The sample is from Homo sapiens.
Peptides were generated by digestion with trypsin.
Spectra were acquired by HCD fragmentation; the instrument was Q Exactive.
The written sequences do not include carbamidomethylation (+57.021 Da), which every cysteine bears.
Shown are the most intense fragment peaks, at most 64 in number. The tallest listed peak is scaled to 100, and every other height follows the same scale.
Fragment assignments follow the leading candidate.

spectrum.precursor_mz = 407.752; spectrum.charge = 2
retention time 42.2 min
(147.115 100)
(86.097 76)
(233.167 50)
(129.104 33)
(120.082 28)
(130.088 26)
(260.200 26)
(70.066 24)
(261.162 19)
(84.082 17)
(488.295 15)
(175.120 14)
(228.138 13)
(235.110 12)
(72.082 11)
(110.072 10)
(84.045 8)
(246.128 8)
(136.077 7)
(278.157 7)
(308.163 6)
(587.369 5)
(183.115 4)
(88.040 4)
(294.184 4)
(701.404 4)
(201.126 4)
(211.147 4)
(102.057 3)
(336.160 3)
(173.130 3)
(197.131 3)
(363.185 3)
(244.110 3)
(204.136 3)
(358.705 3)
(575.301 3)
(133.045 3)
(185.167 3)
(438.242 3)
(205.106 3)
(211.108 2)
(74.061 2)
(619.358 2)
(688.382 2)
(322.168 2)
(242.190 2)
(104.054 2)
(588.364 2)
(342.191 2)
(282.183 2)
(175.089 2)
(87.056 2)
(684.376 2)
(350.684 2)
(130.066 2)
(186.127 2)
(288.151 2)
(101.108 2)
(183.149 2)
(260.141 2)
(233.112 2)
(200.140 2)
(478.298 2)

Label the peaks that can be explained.
- y(1), 147.115
- y(2), 278.157
- y(4), 488.295
- y(5), 587.369
- y(5)++, 294.184
- y(6), 701.404
- b(2), 228.138
- y(1)-H2O, 129.104
- y(1)-NH3, 130.088
- y(6)-NH3, 684.376
- b(2)-NH3, 211.108
- a(2), 200.140
- int VP, 197.131
- int PL, 211.147
- int PLM, 342.191
- immonium P, 70.066
- immonium V, 72.082
- immonium K-NH3, 84.082
- immonium L/I, 86.097
- immonium N, 87.056
- immonium K, 101.108
- immonium M, 104.054

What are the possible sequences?
LNVPLMK
Conf.: probable
Close rivals: none found